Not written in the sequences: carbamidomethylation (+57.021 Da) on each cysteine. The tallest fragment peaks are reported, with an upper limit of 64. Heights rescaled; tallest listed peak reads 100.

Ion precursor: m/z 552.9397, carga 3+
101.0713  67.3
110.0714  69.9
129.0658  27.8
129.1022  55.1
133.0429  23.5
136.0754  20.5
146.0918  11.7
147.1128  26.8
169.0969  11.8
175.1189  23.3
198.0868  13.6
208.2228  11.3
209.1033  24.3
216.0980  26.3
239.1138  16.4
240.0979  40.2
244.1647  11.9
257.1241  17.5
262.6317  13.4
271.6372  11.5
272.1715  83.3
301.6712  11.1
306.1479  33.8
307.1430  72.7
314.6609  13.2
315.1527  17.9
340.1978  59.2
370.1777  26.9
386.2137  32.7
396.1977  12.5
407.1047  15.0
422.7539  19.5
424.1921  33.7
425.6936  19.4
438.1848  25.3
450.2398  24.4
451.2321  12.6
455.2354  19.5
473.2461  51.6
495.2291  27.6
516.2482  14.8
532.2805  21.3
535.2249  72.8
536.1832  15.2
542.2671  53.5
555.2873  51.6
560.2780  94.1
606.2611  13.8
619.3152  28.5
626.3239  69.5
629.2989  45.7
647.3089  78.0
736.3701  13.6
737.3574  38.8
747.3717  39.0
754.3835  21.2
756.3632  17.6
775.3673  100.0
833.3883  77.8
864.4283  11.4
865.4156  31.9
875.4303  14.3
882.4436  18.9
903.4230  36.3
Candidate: RASASSSQQQASQHAL (99%)
Modified residues: none; Calculated mass: 1655.7976 Da; Intensity explained: 59%; Bonds covered: 9 of 15; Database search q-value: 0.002; Taxon: Homo sapiens; Observed mass: 1655.797 Da
Fragment annotation: 775.37 b8 | 560.28 b6 | 647.31 b7 | 110.07 immonium H | 626.32 y6 | 101.07 immonium Q | 340.20 y3 | 542.27 b6-18 | 555.29 y5 | 473.25 b5 | 629.30 b7-18 | 747.37 a8 | 737.36 y7-17 | 903.42 b9 | 424.19 internal ASQH | 386.21 b4 | 865.42 y8-17 | 619.32 a7 | 216.10 internal SQ | 209.10 internal HA | 532.28 a6 | 754.38 y7 | 455.24 b5-18 | 882.44 y8 | 315.15 b7-18^2 | 257.12 internal QQ | 516.25 b10^2 | 875.43 a9 | 736.37 y7-18 | 198.09 internal SQ-18 | 451.23 y4-17 | 271.64 b6-18^2 | 864.43 y8-18

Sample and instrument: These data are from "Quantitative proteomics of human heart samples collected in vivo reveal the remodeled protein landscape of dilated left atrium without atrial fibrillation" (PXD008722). The biological source of the sample is Homo sapiens. Recorded for this sample: material: right atrium biopsy; clinical group: mitral valve regurgitation; fraction: 1. The peptides come from proteins digested with trypsin. Instrument and fragmentation method: Q Exactive, HCD.